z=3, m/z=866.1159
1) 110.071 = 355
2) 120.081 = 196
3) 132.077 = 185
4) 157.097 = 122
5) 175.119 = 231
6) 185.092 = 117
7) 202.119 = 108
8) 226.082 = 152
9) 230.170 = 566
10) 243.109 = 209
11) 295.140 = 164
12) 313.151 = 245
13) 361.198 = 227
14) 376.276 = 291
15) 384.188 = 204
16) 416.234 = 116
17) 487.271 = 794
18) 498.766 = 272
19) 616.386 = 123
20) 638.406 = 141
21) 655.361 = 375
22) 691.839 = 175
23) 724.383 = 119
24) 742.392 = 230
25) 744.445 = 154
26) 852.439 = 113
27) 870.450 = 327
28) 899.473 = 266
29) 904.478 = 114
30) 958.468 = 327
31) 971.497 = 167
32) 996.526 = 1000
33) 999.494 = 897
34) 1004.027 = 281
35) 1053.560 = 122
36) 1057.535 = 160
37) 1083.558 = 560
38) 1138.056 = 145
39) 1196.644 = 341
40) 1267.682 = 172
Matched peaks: 376.28 y_1 | 638.41 y_3 | 904.48 y_10++ | 1004.03 y_12++ | 1053.56 y_13++ | 243.11 b_2 | 226.08 b_2-NH3 | 120.08 F immonium | 230.17 cleaved tag
Hits:
- NQFTVAQYEK(+229.16)FEEDYVK(+229.16)	fairly high, 90%
Modifications: a TMT 6/10/11-plex tag on K10 and a TMT 6/10/11-plex tag on K17
Chemical formula: C114[13C]8H180N24[15N]2O36
Cleavages seen: 6 of 16
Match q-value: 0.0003
Precursor neutral mass: 2595.326 Da

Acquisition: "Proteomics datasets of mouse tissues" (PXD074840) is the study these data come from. Species sampled: Mus musculus. The sample: strain: C57BL/6N; sex: male and female mixed in TMT set. The proteins underwent trypsin digestion. Fragmentation was carried out by HCD, with Orbitrap Exploris 240 as the instrument.